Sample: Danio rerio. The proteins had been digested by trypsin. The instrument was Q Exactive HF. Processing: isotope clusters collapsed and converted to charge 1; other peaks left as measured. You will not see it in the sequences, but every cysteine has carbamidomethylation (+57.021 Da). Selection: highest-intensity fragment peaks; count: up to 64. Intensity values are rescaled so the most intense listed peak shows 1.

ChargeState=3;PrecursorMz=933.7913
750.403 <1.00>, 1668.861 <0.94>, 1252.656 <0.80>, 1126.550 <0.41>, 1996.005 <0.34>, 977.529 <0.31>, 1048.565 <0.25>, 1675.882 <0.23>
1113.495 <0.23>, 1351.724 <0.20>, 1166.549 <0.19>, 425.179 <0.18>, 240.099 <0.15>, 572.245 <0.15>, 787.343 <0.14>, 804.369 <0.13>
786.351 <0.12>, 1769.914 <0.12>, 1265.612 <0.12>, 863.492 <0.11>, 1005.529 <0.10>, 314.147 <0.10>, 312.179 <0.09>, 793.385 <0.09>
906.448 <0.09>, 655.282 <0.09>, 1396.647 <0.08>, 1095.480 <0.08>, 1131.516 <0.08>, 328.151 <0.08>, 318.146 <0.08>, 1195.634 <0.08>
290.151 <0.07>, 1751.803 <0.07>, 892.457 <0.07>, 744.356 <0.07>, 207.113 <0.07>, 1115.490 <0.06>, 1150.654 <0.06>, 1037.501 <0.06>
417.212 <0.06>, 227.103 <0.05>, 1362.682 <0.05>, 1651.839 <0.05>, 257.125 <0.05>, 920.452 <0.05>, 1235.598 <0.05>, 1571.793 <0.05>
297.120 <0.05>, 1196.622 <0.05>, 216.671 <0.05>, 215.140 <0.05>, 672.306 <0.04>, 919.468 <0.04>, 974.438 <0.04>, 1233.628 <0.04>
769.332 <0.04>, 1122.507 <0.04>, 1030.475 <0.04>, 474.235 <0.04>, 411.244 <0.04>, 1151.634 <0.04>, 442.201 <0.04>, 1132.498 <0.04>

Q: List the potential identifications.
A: QQGQFTNPETPGYVGFANLPNQVHR
Est. probability: 99%

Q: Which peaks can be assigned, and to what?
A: 312.179 y2, 411.244 y3, 750.403 y6, 863.492 y7, 977.529 y8, 1048.565 y9, 1195.634 y10, 1252.656 y11, 1351.724 y12, 1571.793 y14, 1668.861 y15, 1769.914 y16, 1996.005 y18, 257.125 b2, 314.147 b3, 442.201 b4, 804.369 b7, 1030.475 b9, 1131.516 b10, 1751.803 b16, 1651.839 y15-NH3, 240.099 b2-NH3, 297.120 b3-NH3, 425.179 b4-NH3, 572.245 b5-NH3, 672.306 b6-H2O, 786.351 b7-H2O, 787.343 b7-NH3, 1113.495 b10-H2O, 227.103 internal PE, 318.146 internal PGY, 328.151 internal PET, 417.212 internal PGYV, 474.235 internal PGYVG

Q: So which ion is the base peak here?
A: m/z 750.403: y6, the last 6 residues (PNQVHR), charge 1+.

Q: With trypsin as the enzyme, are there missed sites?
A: None present.

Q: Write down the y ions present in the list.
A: y2, y3, y6, y7, y8, y9, y10, y11, y12, y14, y15, y16 and y18.